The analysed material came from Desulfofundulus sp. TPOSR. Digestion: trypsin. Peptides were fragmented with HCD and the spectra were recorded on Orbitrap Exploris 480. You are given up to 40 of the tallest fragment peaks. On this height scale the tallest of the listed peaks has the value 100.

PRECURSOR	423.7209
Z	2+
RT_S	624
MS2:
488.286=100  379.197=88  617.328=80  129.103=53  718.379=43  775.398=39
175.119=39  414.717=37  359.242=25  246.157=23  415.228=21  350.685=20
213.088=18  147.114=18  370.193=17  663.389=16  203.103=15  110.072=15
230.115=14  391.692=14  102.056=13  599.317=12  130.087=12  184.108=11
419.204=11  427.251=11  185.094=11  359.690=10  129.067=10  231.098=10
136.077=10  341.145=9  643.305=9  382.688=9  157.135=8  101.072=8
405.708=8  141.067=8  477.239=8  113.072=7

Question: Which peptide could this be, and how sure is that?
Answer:
1. AGTEELAR 0.99

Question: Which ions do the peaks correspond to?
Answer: 101.072 a2, 102.056 immonium E, 129.067 b2, 175.119 y1, 203.103 int. TE-28, 213.088 int. TE-18, 230.115 b3, 231.098 int. TE, 246.157 y2, 341.145 b4-18, 350.685 y6-18^2, 359.242 y3, 359.690 y6^2, 379.197 y7-18^2, 414.717 parent-18^2, 488.286 y4, 599.317 y5-18, 617.328 y5, 718.379 y6, 775.398 y7

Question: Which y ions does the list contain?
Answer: y1, y2, y3, y4, y5, y6 and y7.

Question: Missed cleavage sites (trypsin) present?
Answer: None present.

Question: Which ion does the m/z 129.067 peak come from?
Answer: Peak m/z 129.067 -> b2: the first 2 residues (AG), charge 1+.

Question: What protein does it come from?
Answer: Class II aldolase/adducin family protein (GFC01_05480, A0A6N7IP45, Desulfofundulus thermobenzoicus), residues 136 to 143.